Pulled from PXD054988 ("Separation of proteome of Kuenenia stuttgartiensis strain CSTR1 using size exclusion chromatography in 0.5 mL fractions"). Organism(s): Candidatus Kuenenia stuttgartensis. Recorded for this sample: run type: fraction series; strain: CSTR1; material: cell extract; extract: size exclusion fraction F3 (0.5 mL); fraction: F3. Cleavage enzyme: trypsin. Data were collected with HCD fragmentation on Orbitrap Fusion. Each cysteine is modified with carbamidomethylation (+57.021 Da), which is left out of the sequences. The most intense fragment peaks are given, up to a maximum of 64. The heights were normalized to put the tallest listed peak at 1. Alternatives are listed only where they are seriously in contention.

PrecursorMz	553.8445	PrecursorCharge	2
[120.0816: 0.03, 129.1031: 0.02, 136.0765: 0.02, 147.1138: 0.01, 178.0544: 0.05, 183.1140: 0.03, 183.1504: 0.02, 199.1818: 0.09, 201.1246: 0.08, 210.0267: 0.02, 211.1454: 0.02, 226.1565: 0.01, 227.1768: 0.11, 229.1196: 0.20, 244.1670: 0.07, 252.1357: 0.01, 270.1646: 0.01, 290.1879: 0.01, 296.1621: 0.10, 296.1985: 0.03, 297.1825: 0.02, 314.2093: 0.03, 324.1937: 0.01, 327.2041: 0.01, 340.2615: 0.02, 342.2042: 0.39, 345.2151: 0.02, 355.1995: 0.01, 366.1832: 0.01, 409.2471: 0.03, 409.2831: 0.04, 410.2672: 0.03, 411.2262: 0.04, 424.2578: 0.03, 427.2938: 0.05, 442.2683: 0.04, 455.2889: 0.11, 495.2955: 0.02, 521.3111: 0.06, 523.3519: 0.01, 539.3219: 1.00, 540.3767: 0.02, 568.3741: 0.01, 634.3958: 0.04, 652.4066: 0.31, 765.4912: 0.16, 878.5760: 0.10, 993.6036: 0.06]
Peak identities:
- 147.11: y1
- 244.17: y2
- 345.22: y3
- 442.27: y4
- 539.32: y5
- 270.16: y5^2
- 652.41: y6
- 765.49: y7
- 878.58: y8
- 993.60: y9
- 229.12: b2
- 342.20: b3
- 455.29: b4
- 568.37: b5
- 129.10: y1-H2O
- 226.16: y2-H2O
- 327.20: y3-H2O
- 424.26: y4-H2O
- 521.31: y5-H2O
- 634.40: y6-H2O
- 324.19: b3-H2O
- 201.12: a2
- 314.21: a3
- 427.29: a4
- 540.38: a5
- 183.15: int(LP-CO)
- 199.18: int(LL-CO)
- 211.15: int(LP)
- 227.18: int(LL)
- 296.16: int(PPT)
- 340.26: int(LLL)
- 409.25: int(LPPT)
Candidates, best first:
#1 LDLLLPPTPK (confidence 99%)
Error: -0.2 ppm | Matched intensity: 89% | Neutral mass: 1105.674 Da